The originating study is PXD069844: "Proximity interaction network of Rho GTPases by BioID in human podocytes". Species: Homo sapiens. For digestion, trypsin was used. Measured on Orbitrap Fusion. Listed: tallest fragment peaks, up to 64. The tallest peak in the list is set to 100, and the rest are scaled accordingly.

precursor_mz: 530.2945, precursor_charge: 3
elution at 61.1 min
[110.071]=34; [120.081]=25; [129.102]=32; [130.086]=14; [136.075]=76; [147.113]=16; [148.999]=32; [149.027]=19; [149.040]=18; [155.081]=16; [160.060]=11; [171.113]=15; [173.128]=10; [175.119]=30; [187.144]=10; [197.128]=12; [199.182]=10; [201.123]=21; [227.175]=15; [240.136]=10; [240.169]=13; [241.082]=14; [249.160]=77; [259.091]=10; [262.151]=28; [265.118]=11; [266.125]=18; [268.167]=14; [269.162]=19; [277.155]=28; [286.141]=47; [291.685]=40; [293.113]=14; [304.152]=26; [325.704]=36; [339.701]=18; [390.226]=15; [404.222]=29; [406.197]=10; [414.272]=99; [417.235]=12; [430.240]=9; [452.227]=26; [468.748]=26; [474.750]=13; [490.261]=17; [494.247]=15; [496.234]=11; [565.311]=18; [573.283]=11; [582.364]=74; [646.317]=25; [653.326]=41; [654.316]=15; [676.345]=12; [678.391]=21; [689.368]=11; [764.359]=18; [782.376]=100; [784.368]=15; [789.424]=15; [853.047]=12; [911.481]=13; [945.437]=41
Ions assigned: 147.113 y1 +K, 414.272 y4 +PGI, 582.364 y6 +PA, 291.685 y6²⁺, 911.481 y9 +EEA, 266.125 b2 +HQ, 452.227 b3 +K(cm), 565.311 b4 +I, 678.391 b5 +I, 339.701 b5²⁺, 404.222 b6²⁺ +E, 468.748 b7²⁺ +E, 129.102 y1-H2O, 130.086 y1-NH3, 789.424 b6-H2O, 240.136 APA internal, 268.167 PGI internal, 110.071 Imm-H
Putative peptide: HQK(cm)IIEEAPAPGIK 0.75; or anything else 0.25